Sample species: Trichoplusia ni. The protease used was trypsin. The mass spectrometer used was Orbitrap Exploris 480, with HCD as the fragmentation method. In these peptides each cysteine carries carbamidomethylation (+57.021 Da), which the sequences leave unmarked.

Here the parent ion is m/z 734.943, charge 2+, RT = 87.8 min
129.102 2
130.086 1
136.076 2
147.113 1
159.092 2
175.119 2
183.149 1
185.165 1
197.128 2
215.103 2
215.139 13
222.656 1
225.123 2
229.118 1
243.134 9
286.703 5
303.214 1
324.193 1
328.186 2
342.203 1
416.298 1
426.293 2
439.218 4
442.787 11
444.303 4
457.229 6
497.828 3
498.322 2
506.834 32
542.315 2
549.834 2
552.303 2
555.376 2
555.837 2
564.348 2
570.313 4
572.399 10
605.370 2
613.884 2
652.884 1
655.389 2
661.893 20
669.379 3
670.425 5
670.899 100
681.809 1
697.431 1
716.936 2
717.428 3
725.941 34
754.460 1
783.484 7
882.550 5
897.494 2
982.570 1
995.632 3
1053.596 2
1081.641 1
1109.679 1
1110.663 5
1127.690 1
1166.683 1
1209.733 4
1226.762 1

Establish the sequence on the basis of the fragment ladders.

The precursor ion at m/z 734.943 carries charge 2+, so its neutral mass is 1467.871 Da.

y-ion series, C-terminus onward, starting at 19.018 (water plus a proton):
y1 147.113: +128.095 = K
y2 303.214: +156.101 = R
y3 416.298: +113.084 = L/I
y4 572.399: +156.101 = R
y? 1127.690: +555.291 = a stretch that the mass alone does not identify
y? 1226.762: +99.072 = V
The last y ion falls 242.12 short of MH+, which corresponds to maybe E + L/I, or N + Q; order not shown

b ladder, starting at 1.007 for a proton, read from the N-terminus:
b2 243.134: +242.127 = maybe E + L/I, or K + N; order not shown
b3 342.203: +99.069 = V
b4 457.229: +115.026 = D
b5 570.313: +113.084 = L/I
b6 669.379: +99.066 = V
b8 897.494: +228.115 = maybe D + L/I, or E + V; order not shown
b9 1053.596: +156.102 = R
b10 1166.683: +113.087 = L/I
Beyond the last b ion, up to the whole peptide (MH+, less water): 284.19 = maybe K + R; order not shown

Together the steps give [gap 242.127]VDLV[gap 228.115]RLRK, with each open stretch written as its mass. Any L could be I.

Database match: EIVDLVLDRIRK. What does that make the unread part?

242.127: EI, 242.127 by calculation
228.115: LD, 228.111 by calculation
The peptide's calculated mass is 1467.877 Da.

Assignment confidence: high
Annotation: y(1)-H2O = 129.102 | y(1)-NH3 = 130.086 | y(1) = 147.113 | int VD = 215.103 | a(2) = 215.139 | b(2)-H2O = 225.123 | int DL = 229.118 | b(2) = 243.134 | y(2) = 303.214 | b(3)-H2O = 324.193 | int IVD = 328.186 | b(3) = 342.203 | y(3) = 416.298 | int RIR = 426.293 | b(4)-H2O = 439.218 | b(4) = 457.229 | y(8)-H2O++ = 497.828 | y(8)-NH3++ = 498.322 | y(8)++ = 506.834 | a(5) = 542.315 | b(5)-H2O = 552.303 | y(4)-NH3 = 555.376 | y(9)-NH3++ = 555.837 | y(9)++ = 564.348 | b(5) = 570.313 | y(4) = 572.399 | y(10)-NH3++ = 605.370 | y(10)++ = 613.884 | b(11)-H2O++ = 652.884 | b(11)++ = 661.893 | b(6) = 669.379 | y(11)++ = 670.425 | precursor-H2O++ = 725.941 | y(6)-NH3 = 783.484 | y(7)-NH3 = 882.550 | b(8) = 897.494 | y(8)-NH3 = 995.632 | b(9) = 1053.596 | y(9)-H2O = 1109.679 | y(9)-NH3 = 1110.663 | y(9) = 1127.690 | b(10) = 1166.683 | y(10)-NH3 = 1209.733 | y(10) = 1226.762